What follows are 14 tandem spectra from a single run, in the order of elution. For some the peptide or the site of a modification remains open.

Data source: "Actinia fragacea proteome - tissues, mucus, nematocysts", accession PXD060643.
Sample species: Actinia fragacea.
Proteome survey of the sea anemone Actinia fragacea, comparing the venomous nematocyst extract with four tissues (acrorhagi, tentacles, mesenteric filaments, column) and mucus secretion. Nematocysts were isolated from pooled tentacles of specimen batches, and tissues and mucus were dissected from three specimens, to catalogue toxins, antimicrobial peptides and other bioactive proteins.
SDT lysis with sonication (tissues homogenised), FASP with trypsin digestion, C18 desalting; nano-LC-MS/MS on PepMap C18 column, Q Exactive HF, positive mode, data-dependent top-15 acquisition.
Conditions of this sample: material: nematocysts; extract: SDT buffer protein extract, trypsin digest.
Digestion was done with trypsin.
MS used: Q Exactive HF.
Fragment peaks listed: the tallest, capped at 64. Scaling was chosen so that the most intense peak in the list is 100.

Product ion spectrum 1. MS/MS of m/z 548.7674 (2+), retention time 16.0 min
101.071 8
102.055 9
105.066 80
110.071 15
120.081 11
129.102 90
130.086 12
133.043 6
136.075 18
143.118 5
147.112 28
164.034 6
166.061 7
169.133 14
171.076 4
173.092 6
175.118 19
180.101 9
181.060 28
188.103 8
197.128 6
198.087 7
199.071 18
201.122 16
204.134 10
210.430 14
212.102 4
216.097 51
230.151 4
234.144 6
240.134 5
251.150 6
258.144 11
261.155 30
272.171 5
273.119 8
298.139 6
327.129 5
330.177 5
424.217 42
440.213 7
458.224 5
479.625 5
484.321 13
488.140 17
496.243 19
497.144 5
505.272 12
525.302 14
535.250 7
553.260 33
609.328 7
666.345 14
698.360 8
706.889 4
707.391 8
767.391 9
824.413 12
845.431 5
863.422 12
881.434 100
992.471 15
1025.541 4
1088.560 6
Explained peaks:
101.071 a1
129.102 y1-H2O
130.086 y1-NH3
136.075 Y immonium
147.112 y1
188.103 a2
198.087 b2-H2O
199.071 b2-NH3
216.097 b2
273.119 b3
525.302 y4
824.413 y7
863.422 y8-H2O
881.434 y8
Suggested sequence: QSGSPDKSYK [tentative, 50%] / SQGSPDKSYK [doubtful, 15%]
The peaks leave doubt about the order of one residue pair.

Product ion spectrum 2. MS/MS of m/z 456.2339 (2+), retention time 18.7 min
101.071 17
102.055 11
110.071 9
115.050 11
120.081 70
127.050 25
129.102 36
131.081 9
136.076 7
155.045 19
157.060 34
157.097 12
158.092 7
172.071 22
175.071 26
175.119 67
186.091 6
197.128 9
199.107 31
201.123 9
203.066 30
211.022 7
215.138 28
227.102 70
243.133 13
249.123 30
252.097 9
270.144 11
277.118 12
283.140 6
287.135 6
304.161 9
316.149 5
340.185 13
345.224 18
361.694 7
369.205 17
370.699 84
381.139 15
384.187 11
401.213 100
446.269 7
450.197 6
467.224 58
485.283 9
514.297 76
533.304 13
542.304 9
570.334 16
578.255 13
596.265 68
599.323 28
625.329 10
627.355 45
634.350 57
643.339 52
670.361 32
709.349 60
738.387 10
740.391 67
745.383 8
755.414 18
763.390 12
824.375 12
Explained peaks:
102.055 E immonium
120.081 F immonium
158.092 y1-NH3
175.119 y1
249.123 a2
277.118 b2
345.224 y3
446.269 y4
533.304 y5
634.350 y6
745.383 y7-H2O
763.390 y7
Suggested sequence: FETSTAVR as its M+1 isotope [confident, 99%]
From protein: Eukaryotic translation initiation factor 3 subunit I (LOC116295922, A0A6P8I4L7); Residues the ladder does not order: A6-V7

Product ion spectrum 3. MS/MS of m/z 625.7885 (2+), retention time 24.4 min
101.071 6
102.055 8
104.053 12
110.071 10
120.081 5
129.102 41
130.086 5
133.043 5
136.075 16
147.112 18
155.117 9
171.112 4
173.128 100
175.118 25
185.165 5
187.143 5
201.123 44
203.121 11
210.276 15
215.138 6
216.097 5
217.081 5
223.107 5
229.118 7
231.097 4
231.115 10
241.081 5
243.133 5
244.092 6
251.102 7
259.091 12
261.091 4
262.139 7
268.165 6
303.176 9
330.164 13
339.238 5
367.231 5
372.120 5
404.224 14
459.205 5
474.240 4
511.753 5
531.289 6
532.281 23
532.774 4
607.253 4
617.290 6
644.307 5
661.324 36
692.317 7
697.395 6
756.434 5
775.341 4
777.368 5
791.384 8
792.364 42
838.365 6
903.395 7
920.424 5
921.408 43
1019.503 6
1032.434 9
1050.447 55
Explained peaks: nothing assigned
Suggested sequence: unidentified

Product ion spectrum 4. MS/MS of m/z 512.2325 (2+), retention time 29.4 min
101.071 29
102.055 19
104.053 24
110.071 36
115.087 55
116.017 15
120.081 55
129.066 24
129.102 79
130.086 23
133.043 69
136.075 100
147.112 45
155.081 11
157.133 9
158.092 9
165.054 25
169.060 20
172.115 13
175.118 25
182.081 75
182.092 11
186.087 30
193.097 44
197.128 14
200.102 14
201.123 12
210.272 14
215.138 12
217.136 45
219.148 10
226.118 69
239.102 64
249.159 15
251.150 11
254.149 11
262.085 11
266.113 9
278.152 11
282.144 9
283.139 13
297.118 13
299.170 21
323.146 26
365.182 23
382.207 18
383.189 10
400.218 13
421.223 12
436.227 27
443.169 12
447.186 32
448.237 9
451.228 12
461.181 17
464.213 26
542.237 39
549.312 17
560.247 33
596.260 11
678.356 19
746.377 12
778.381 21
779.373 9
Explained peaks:
101.071 a1
133.043 C(cam) immonium
136.075 Y immonium
182.081 y1
182.092 b2-H2O
200.102 b2
239.102 y2
282.144 b3-NH3
283.139 internal PQG
299.170 b3
382.207 b4-H2O
383.189 b4-NH3
400.218 b4
443.169 internal C[Carbamidomethyl]PQG
447.186 y4-NH3
464.213 y4
542.237 b5-H2O
560.247 b5
Suggested sequence: QAVTC[Carbamidomethyl]PQGY [confident, 99%]
From protein: Uncharacterized protein LOC116293367 (LOC116293367, A0A6P8HVM5); Residues the ladder does not order: Q1-A2, P6-Q7

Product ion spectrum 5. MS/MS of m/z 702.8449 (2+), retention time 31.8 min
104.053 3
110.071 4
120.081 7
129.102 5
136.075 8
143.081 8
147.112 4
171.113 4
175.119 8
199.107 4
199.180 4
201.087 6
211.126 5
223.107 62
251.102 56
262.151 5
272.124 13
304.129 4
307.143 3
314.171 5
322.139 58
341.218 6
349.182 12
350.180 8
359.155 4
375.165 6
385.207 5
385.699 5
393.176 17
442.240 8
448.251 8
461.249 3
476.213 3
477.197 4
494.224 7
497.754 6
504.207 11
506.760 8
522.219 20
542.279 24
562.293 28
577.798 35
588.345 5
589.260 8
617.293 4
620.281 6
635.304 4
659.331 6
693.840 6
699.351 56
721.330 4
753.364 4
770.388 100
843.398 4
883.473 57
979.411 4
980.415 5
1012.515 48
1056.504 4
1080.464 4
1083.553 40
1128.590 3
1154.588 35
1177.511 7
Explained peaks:
175.119 y1
199.180 a2
262.151 y2
589.260 y10 2+
620.281 y5
721.330 y6
979.411 y8
980.415 y8 M+1
1080.464 y9
1177.511 y10
Suggested sequence: LLPTEETPC[Carbamidomethyl]TSR as its M+1 isotope [leaning, 80%]

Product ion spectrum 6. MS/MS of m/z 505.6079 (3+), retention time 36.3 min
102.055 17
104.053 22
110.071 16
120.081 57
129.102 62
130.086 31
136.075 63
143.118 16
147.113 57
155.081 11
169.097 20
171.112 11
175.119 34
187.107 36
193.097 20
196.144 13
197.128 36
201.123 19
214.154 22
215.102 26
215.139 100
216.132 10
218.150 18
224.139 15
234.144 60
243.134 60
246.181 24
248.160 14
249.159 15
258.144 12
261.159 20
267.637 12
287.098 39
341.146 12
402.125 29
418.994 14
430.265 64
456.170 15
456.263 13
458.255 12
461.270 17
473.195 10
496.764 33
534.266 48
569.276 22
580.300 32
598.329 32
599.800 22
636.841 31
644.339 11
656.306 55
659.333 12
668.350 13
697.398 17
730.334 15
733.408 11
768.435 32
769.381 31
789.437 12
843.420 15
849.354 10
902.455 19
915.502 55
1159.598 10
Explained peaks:
102.055 E immonium
129.102 y1-H2O
130.086 y1-NH3
147.113 y1
215.139 a2
216.132 y2-H2O
234.144 y2
243.134 b2
258.144 internal IGS
430.265 y4
473.195 internal DKNN[Deamidated]
534.266 b10-H2O 2+
580.300 y11 2+
636.841 y12 2+
659.333 y6
902.455 y8
1159.598 y11
Suggested sequence: LEIGSIDKNN[Deamidated]PVSK [tentative, 60%] / LEIGSIDKN[Deamidated]NPVSK [doubtful, 35%]
Localization is not certain.
From protein: Vacuolar protein sorting-associated protein 35 (LOC116306444, A0A6P8IYX6)

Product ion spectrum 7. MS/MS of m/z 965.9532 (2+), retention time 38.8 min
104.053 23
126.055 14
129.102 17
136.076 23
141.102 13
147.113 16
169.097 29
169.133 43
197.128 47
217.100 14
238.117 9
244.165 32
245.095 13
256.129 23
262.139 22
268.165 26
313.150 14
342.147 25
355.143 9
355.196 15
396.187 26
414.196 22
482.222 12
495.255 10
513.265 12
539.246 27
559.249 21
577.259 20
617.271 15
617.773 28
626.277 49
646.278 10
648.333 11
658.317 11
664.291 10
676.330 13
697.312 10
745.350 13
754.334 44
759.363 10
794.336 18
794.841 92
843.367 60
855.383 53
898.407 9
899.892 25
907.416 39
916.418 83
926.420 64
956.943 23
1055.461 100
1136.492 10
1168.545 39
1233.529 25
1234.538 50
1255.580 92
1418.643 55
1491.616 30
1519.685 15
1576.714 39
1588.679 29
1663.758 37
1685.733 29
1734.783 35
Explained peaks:
129.102 y1-H2O
136.076 Y immonium
141.102 internal PA-CO
147.113 y1
169.097 internal PA
169.133 a2
197.128 b2
238.117 internal PAS-H2O
256.129 internal PAS
262.139 y2
268.165 b3
313.150 internal PASG
355.196 b4
414.196 internal PASGT
482.222 y4
495.255 b6-H2O
513.265 b6
539.246 y5
577.259 internal PASGTY
626.277 y6
648.333 a7
658.317 b7-H2O
676.330 b7
697.312 y7
745.350 b8-H2O
754.334 y8
855.383 y9
907.416 y19-H2O 2+
916.418 y19 2+
926.420 y10
956.943 precursor-H2O 2+
1055.461 y11
1168.545 y12
1255.580 y13
1418.643 y14
1519.685 y15
1576.714 y16
1734.783 y18
Suggested sequence: VPASGTYSIEATGASGGYDK [leaning, 75%]

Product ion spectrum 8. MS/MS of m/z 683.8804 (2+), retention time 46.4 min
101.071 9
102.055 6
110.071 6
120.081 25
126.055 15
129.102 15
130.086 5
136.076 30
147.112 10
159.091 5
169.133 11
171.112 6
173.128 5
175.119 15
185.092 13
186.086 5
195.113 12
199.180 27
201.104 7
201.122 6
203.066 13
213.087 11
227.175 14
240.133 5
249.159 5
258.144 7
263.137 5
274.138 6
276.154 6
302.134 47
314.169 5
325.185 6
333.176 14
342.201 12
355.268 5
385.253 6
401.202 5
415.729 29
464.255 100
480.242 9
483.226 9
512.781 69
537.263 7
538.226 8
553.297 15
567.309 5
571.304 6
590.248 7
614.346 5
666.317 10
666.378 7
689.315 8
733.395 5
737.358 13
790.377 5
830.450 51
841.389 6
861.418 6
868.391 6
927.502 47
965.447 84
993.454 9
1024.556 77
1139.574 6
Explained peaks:
101.071 Q immonium
136.076 Y immonium
175.119 y1
185.092 internal DP-CO
195.113 internal PP
199.180 a2
213.087 internal DP
227.175 b2
342.201 b3
385.253 y3
415.729 y7 2+
464.255 y8 2+
512.781 y9 2+
733.395 y6
830.450 y7
927.502 y8
1024.556 y9
1139.574 y10
Suggested sequence: ILDPPPGYQPIR as its M+1 isotope [confident, 99%]
From protein: Splicing factor 3B subunit 1 (LOC116293217, A0A6P8HJB8); Residues the ladder does not order: G7-Q9, P10-I11

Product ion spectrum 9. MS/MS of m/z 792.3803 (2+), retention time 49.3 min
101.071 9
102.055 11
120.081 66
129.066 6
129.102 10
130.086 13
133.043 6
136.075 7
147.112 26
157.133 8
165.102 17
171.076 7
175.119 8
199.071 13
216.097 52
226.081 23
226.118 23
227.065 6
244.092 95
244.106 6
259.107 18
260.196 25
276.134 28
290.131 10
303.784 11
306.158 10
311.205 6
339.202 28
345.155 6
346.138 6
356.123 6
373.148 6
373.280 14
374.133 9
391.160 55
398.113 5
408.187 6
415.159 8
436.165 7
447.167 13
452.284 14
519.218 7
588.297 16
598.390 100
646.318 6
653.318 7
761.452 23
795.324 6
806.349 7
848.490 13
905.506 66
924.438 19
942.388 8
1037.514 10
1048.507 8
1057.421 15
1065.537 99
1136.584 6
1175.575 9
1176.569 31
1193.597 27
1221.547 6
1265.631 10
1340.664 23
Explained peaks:
101.071 Q immonium
102.055 E immonium
175.119 y1
290.131 a2
447.167 b3
924.438 y9
1037.514 y10
1136.584 y11
1265.631 y12
Suggested sequence: WMEVISSATQSSTR as its M+1 isotope [leaning, 70%]

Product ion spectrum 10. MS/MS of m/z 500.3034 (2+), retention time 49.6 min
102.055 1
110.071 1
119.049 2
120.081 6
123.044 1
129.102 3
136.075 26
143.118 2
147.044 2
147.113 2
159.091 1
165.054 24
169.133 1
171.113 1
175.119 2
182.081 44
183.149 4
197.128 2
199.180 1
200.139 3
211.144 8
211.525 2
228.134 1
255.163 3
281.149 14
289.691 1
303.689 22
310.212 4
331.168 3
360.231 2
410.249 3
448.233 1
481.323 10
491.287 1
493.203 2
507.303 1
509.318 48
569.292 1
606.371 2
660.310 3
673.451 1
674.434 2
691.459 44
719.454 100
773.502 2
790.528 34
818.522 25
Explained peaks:
136.075 Y immonium
169.133 internal PV-CO
182.081 y1
183.149 internal PL-CO
197.128 internal PV
211.144 internal PL
255.163 b5 2+
281.149 y2
303.689 b6 2+
310.212 internal VPL
360.231 b7 2+
410.249 b4
481.323 a5
491.287 y4
509.318 b5
606.371 b6
691.459 a7
719.454 b7
790.528 a8
818.522 b8
Suggested sequence: RPVGVPLVY [confident, 98%]
From protein: phosphoenolpyruvate carboxykinase (GTP) (LOC116303070, A0A6P8IMW7); Residues the ladder does not order: R1-G4

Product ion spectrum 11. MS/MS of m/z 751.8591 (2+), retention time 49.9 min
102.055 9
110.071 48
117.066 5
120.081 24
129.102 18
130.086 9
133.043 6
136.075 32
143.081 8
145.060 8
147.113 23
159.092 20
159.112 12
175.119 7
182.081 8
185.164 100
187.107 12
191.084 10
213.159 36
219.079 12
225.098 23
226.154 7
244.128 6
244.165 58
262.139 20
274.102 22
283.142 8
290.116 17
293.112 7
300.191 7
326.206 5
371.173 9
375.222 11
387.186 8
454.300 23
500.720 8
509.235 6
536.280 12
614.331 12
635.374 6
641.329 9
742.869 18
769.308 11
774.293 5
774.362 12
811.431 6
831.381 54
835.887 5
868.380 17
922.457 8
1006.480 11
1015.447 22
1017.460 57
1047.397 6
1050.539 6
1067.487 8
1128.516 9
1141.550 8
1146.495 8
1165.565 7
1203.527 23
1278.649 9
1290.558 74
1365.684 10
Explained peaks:
129.102 y1-H2O
130.086 y1-NH3
136.075 Y immonium
147.113 y1
191.084 a2
219.079 b2
290.116 b3
641.329 y5
811.431 y7
1141.550 y10
Suggested sequence: SMAATNDGISYMIK as its M+1 isotope [leaning, 80%]

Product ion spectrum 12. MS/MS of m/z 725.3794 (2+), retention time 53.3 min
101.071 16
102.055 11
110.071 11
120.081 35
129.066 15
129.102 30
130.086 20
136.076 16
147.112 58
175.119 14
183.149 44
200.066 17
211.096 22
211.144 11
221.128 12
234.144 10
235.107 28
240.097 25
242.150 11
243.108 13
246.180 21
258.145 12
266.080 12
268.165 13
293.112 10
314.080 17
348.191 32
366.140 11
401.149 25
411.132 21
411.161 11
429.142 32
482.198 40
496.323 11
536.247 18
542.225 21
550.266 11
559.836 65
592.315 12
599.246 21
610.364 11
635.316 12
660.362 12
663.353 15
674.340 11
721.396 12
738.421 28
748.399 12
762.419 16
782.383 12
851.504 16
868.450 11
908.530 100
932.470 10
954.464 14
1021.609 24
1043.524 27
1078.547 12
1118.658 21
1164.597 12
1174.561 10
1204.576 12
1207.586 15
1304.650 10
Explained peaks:
101.071 Q immonium
110.071 H immonium
129.102 y1-H2O
130.086 y1-NH3
147.112 y1
183.149 internal PL-CO
211.144 internal PL
242.150 internal LQ
243.108 internal QN
246.180 y2
268.165 internal PLG
314.080 b3-H2O
401.149 a4
411.132 b4-H2O
429.142 b4
496.323 y4
542.225 b5
559.836 y10 2+
599.246 b6
610.364 y5
721.396 y6-NH3
738.421 y6
851.504 y7
908.530 y8
1021.609 y9
1118.658 y10
1204.576 b11
Suggested sequence: C[Pyro-carbamidomethyl]TSPLGLQNHLVK [leaning, 70%]

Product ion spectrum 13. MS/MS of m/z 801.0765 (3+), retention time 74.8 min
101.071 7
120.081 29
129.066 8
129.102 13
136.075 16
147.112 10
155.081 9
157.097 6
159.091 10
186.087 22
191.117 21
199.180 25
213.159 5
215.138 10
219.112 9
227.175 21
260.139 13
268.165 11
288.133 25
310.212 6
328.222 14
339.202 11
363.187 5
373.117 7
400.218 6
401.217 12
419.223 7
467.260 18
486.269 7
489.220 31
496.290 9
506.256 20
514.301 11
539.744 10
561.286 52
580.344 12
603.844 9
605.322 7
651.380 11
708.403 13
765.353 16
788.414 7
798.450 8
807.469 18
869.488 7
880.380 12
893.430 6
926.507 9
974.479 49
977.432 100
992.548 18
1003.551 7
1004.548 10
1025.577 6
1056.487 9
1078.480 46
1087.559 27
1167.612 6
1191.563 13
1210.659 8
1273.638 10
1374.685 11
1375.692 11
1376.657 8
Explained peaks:
129.102 y1-H2O
147.112 y1
159.091 W immonium
363.187 y3
561.286 y5
788.414 y7
974.479 y9
1087.559 y10
1273.638 y11
1374.685 y12
1375.692 y12 M+1
Suggested sequence: DIPAMDRLITWLGENIPTSEK as its M+2 isotope [fairly confident, 90%]
From protein: Acyl-CoA dehydrogenase family member 10-like (LOC116292790, A0A6P8HTJ2); Residues the ladder does not order: D1-I9, G13-E14, N15-I16, P17-T18, S19-E20

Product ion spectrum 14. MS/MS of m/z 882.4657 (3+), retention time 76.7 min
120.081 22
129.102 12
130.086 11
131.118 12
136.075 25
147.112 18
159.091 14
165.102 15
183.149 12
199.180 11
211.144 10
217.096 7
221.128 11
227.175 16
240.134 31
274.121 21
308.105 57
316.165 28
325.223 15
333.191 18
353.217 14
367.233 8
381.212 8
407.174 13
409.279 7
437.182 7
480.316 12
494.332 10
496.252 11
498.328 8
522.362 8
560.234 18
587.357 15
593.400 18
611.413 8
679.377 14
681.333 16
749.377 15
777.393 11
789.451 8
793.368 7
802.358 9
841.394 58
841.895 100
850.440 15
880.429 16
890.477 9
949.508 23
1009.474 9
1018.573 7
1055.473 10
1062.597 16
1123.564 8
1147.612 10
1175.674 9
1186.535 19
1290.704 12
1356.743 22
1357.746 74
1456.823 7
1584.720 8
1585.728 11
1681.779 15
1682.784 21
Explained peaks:
129.102 y1-H2O
130.086 y1-NH3
136.075 Y immonium
147.112 y1
159.091 W immonium
199.180 a2
227.175 b2
240.134 internal PAA
316.165 y2-NH3
333.191 y2
353.217 internal PAAI
494.332 b5-H2O
496.252 y3
560.234 internal PPSYD
593.400 b6-H2O
611.413 b6
681.333 y5
841.394 y14 2+
841.895 y14 2+ M+1
880.429 y7
1009.474 y8
1584.720 y13
1585.728 y13 M+1
1681.779 y14
1682.784 y14 M+1
Suggested sequence: LLLATVPAAIPPSYDLEAQGQYWK as its M+1 isotope [fairly confident, 90%]
From protein: Uncharacterized protein LOC116304268 (LOC116304268, A0A6P8IUI2); Residues the ladder does not order: L3-V6, P7-I10, P12-L16, A18-Q19, G20-Q21